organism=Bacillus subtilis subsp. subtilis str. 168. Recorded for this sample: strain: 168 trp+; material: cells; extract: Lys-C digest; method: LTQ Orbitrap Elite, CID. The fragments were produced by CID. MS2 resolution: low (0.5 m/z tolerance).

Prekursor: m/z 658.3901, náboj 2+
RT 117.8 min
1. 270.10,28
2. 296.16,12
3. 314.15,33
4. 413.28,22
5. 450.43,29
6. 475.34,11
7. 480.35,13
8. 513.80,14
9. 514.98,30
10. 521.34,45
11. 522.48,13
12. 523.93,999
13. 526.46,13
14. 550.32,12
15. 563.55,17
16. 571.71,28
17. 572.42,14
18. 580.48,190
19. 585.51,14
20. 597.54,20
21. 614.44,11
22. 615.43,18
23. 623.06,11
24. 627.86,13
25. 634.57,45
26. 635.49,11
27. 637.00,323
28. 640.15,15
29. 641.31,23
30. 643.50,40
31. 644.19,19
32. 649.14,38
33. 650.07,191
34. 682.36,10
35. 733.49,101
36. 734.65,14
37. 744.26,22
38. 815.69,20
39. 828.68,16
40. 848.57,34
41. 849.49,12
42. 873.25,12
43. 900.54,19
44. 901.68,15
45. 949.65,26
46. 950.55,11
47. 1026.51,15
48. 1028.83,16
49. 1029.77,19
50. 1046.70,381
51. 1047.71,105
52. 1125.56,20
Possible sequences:
1. [Carbamyl]-IIPTDVIAFRK (confidence 0.45)
2. [Carbamyl]-IIPTDVLAFRK (confidence 0.45)
3. another sequence or form (confidence 0.10)
Measured neutral mass: 1314.766 Da
Matched peaks, taking the likeliest candidate:
y4+ 521.34
y5+ 634.57
y6+ 733.49
y8+ 949.65
y9+ 1046.70
y9++ 523.93
y10++ 580.48
b2+ 270.10
y9-H2O++ 514.98
y4+ isotope 522.48
y5+ isotope 635.49
y6+ isotope 734.65
y8+ isotope 950.55
y9+ isotope 1047.71